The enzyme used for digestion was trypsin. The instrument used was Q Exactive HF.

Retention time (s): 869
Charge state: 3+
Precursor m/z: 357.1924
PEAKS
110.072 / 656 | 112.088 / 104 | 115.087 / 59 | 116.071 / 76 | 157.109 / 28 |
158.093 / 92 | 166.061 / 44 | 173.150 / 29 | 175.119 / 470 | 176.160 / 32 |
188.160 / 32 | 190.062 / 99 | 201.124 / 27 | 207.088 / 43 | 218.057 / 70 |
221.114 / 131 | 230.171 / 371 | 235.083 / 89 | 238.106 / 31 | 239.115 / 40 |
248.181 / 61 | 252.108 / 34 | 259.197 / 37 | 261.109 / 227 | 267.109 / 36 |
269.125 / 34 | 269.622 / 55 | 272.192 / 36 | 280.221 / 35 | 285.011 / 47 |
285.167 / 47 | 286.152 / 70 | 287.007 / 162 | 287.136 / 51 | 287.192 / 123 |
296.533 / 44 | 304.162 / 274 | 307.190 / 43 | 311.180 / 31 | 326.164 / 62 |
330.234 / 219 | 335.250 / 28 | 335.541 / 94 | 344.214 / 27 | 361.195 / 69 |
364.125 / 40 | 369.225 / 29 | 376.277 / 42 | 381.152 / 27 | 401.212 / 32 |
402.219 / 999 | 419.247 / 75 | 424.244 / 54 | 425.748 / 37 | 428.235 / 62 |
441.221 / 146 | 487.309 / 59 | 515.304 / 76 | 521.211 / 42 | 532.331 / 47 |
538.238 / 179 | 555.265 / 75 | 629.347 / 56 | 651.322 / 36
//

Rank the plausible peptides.
* (tmt)-GDINHER, 0.99

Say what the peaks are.
110.07: H immonium
112.09: R-17 immonium
157.11: y1-18
158.09: y1-17
175.12: y1
221.11: y3(2+)
230.17: intact tag
239.12: internal HE-28
252.11: internal NH
259.20: a1
267.11: internal HE
269.62: y4-17(2+)
286.15: y2-18
287.14: y2-17
287.19: b1
304.16: y2
326.16: y5-17(2+)
381.15: internal NHE
402.22: b2
441.22: y3
487.31: a3
515.30: b3
538.24: y4-17
555.27: y4
629.35: b4
651.32: y5-17

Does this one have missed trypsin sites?
Zero.